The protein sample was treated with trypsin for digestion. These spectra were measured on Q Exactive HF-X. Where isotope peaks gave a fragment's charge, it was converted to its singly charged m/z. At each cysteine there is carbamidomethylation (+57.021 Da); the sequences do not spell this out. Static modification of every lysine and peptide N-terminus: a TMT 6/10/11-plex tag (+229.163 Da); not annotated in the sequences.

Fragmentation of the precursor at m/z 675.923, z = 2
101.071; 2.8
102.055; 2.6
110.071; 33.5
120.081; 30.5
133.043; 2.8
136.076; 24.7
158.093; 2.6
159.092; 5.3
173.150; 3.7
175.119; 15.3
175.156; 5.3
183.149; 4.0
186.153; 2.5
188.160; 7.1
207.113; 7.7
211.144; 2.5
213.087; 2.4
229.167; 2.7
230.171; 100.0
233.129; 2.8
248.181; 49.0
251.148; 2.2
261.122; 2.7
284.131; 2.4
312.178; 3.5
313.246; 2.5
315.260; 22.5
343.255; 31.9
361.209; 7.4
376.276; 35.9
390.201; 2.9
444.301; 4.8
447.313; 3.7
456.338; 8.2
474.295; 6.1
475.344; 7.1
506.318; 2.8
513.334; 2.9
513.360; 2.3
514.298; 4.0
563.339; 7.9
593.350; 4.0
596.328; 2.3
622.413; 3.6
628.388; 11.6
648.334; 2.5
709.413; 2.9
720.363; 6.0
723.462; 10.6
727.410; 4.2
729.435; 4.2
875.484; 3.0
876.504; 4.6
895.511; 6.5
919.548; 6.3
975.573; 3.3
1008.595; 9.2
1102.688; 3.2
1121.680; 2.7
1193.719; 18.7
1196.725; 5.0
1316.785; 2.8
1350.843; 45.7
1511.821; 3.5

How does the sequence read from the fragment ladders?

Since the precursor at m/z 675.923 has charge 2+, its neutral mass is 1349.831 Da.

y series from the C-terminal end, starting value H2O + H+ (19.018):
y1 376.276: +357.258 = K(+229.16)
y2 475.344: +99.068 = V
y3 622.413: +147.069 = F
y4 723.462: +101.049 = T
y6 895.511: +172.049 = possibly D + G
y7 1008.595: +113.084 = L/I
Going from the last y ion to the whole peptide (MH+): 342.24 = L/I with the terminal +229.16

b series, read from the N-terminus, starting from a proton (1.007):
b1 343.255: +342.248 = L/I with the terminal +229.16
b2 456.338: +113.083 = L/I
b3 513.360: +57.022 = G
b4 628.388: +115.028 = D
b5 729.435: +101.047 = T
b6 876.504: +147.069 = F
b7 975.573: +99.069 = V
Gap between the last b ion and the whole peptide (MH+, less water): 357.26 = K(+229.16)

matched_peptide = IIGDTFVK; calculated_mass = 1349.832 Da. The masses do not tell L from I, so that choice is not read from the ladders.

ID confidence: firm
Fragment ions:
120.08 F immonium
230.17 intact tag
315.26 a1
343.26 b1
376.28 y1
456.34 b2
475.34 y2
513.36 b3
622.41 y3
628.39 b4
723.46 y4
729.44 b5
876.50 b6
895.51 y6
975.57 b7
1008.60 y7
1350.84 parent